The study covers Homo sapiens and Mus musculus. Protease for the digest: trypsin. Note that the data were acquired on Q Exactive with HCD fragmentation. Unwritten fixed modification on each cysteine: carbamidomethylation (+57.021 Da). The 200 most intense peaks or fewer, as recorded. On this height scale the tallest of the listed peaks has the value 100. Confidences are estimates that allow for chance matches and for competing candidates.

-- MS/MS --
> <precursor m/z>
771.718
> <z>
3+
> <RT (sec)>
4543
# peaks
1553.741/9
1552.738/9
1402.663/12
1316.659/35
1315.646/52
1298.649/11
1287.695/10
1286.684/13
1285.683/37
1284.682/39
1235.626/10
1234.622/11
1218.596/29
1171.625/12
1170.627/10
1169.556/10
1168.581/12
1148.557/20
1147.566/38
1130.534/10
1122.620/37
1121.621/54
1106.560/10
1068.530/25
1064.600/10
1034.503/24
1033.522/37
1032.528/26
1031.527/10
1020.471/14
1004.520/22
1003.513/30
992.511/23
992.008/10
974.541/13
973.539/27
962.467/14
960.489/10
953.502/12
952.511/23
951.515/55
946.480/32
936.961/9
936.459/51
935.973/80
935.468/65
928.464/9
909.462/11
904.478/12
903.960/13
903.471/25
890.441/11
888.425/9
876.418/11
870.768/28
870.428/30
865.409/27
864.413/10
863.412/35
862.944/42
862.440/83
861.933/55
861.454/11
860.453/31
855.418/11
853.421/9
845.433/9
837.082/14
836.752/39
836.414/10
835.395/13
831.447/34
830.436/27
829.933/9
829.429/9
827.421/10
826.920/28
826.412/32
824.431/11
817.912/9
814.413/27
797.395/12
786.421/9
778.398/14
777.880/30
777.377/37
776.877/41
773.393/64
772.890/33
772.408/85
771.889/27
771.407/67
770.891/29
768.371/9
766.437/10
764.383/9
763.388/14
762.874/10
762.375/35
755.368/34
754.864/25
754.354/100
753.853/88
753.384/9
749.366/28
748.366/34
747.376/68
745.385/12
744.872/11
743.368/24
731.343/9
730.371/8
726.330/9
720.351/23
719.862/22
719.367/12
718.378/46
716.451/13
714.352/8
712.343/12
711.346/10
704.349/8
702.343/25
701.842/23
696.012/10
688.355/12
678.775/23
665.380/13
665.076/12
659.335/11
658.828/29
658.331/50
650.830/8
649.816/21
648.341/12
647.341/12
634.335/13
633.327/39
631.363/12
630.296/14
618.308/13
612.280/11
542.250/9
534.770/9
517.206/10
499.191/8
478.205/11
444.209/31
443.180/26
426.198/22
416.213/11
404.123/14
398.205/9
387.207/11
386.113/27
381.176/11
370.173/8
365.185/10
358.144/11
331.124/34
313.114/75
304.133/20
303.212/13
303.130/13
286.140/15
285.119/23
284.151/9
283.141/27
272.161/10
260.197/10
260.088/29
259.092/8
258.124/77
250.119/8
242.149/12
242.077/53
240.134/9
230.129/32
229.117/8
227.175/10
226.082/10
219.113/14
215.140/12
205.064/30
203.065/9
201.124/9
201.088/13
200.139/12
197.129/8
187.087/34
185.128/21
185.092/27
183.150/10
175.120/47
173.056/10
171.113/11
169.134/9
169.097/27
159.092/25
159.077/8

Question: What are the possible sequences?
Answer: GDSALFAVNGFNM[Oxidation]LINGGSERK 99%

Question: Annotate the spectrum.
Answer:
173.06,b2
242.08,b3-H2O
260.09,b3
272.16,SAL internal
303.13,a4
303.21,y2
313.11,b4-H2O
331.12,b4
365.19,y7-H2O++
416.21,a5
426.20,b5-H2O
444.21,b5
633.33,y6
634.34,y6 M+1
711.35,y13-NH3++
719.86,y13++
743.37,b8-H2O
747.38,y7
768.37,y14-NH3++
776.88,y14++
777.38,y14++ M+1
777.88,y14++ M+2
817.91,y15-NH3++
826.41,y15++
826.92,y15++ M+1
827.42,y15++ M+2
829.93,y16-CH4SO++
853.42,y16-NH3++
860.45,y8
861.45,y8 M+1
861.93,y16++
862.44,y16++ M+1
862.94,y16++ M+2
903.47,y17-CH4SO++
935.47,y17++
935.97,y17++ M+1
973.54,y9
974.54,y9 M+1
992.01,y18++
992.51,y18++ M+1
1170.63,y11-CH4SO
1171.63,y11-CH4SO M+1
1234.62,y11
1235.63,y11 M+1
1552.74,y14
1553.74,y14 M+1
Further peaks fit a co-eluting peptide: ENCLILAVSPANSDLANSDALK, 3+, precursor 772.39. Ions: y2 260.20, b3 404.12, b4 517.21, b7 814.41, y9 946.48, y12 1218.60, y13 1315.65